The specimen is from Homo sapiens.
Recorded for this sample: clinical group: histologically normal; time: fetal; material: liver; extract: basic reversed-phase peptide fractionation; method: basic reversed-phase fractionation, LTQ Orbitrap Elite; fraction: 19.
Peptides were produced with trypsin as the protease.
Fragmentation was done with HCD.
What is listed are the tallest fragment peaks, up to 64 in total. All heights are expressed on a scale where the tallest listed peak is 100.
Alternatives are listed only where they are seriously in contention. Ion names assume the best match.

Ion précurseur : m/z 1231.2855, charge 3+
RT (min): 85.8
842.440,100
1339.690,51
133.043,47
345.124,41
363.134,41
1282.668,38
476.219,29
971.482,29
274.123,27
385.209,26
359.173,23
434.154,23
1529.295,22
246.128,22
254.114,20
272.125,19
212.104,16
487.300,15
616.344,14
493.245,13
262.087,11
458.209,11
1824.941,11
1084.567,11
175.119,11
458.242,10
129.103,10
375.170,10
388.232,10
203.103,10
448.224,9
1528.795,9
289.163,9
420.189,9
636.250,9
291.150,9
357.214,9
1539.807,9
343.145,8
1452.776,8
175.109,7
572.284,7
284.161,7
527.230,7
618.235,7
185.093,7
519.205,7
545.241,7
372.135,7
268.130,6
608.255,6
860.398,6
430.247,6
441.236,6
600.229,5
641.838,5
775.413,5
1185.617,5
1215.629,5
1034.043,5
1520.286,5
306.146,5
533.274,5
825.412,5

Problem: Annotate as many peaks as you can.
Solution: 175.119: y1 +R | 289.163: y2 +N | 388.232: y3 +V | 487.300: y4 +V | 616.344: y5 +E | 842.440: y7 +PE | 971.482: y8 +E | 1084.567: y9 +L | 1185.617: y10 +T | 1282.668: y11 +P | 641.838: y11(2+) | 1339.690: y12 +G | 1452.776: y13 +L | 1539.807: y14 +S | 1824.941: y17 +PST | 1034.043: y19(2+) +KN | 1528.795: y28(2+) | 203.103: b2 +TT | 363.134: b3 +C[Carbamidomethyl] | 476.219: b4 +L | 636.250: b5 +C[Carbamidomethyl] | 825.412: y7-NH3 | 1520.286: y28-NH3(2+) | 185.093: b2-H2O | 345.124: b3-H2O | 458.209: b4-H2O | 618.235: b5-H2O | 175.109: a2 | 448.224: a4 | 608.255: a5 | 212.104: internal PN | 246.128: internal C[Carbamidomethyl]L-CO | 262.087: internal TC[Carbamidomethyl] | 274.123: internal C[Carbamidomethyl]L | 306.146: internal TGF | 359.173: internal PNF | 372.135: internal C[Carbamidomethyl]PN | 375.170: internal TC[Carbamidomethyl]L | 420.189: internal NTGF | 434.154: internal C[Carbamidomethyl]LC[Carbamidomethyl] | 441.236: internal PTLE | 458.242: internal PNFV | 519.205: internal C[Carbamidomethyl]PNF | 572.284: internal PNFVN | 133.043: imm(C(cam)) | 1529.295: y28(2+) iso1

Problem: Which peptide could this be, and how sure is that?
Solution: TTC[Carbamidomethyl]LC[Carbamidomethyl]PNFVNTGFIKNPSTSLGPTLEPEEVVNR (confident, 99%)

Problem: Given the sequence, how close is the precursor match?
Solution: The calculated m/z equals 1231.2747; accordingly, the error equals +8.8 ppm.

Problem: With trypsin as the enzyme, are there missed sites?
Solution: 1; cleavage was missed after K15.